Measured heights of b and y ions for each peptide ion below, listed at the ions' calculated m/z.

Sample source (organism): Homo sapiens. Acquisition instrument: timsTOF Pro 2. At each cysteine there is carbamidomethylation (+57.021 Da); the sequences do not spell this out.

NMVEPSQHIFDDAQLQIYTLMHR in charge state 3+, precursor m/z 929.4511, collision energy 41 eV
246.091 59 b2
345.159 70 b3
410.710 75 y6^2
443.218 64 y3
474.202 33 b4
531.282 59 y8^2
556.302 69 y4
587.824 59 y9^2
657.350 68 y5
786.345 27 b7
806.857 31 b14^2
820.413 70 y6
863.399 63 b15^2
932.475 94 y15^2
933.497 28 y7
983.970 33 b17^2
1036.488 42 b9
1061.556 26 y8
1065.033 52 y17^2
1065.502 100 b18^2
1108.549 73 y18^2
1157.076 43 y19^2
1172.568 27 b20^2
1174.640 16 y9
1183.556 16 b10
1221.597 35 y20^2
1271.131 12 y21^2
1413.610 36 b12
1484.647 44 b13
1488.763 14 y12

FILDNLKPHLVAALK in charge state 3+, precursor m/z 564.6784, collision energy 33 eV
260.197 44 y2
261.160 61 b2
374.244 40 b3
376.245 14 y7^2
402.271 26 y4
488.819 57 y9^2
501.340 33 y5
539.806 46 b9^2
545.361 52 y10^2
614.424 51 y6
659.896 100 y12^2
751.482 88 y7
848.535 28 y8
976.630 12 y9

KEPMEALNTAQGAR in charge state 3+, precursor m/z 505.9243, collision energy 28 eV
303.178 56 y3
431.236 26 y4
502.273 100 y5
603.321 43 y6
686.318 16 b6
717.364 67 y7
830.448 28 y8